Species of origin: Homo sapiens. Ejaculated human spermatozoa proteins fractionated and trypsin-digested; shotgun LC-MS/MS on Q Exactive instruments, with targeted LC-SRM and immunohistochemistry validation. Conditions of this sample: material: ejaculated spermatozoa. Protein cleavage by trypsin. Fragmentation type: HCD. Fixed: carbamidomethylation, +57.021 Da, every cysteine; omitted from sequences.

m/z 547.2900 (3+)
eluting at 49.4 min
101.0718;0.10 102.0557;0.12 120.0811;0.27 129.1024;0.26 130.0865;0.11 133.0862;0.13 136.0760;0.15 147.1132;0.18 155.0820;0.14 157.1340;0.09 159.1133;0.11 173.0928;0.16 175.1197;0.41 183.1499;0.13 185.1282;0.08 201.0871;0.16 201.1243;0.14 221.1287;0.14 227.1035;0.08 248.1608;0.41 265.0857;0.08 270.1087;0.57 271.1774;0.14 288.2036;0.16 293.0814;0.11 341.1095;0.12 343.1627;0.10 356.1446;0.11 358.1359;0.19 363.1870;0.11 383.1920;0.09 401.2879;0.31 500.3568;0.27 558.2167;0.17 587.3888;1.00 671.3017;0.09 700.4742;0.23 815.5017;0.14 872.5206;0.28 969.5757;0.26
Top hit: AEQNDLPGDISVILR
Certainty: 0.90
Formula: C70H118N20O25
Intensity explained: 66%
Bonds covered: 11 of 14
Observed mass: 1638.848 Da
Order not fixed by the main ion series: A1-E2, Q3-D5
Labelled peaks:
y1: 175.1197
y2: 288.2036
y3: 401.2879
y4: 500.3568
y5: 587.3888
y6: 700.4742
y7: 815.5017
y8: 872.5206
y9: 969.5757
b2: 201.0871
b5: 558.2167
b6: 671.3017
y2-17: 271.1774
a2: 173.0928
int PG: 155.0820
int IS: 201.1243
int PGD: 270.1087
int NDL: 343.1627
int QND: 358.1359
int DLPG: 383.1920
immonium Q: 101.0718
immonium E: 102.0557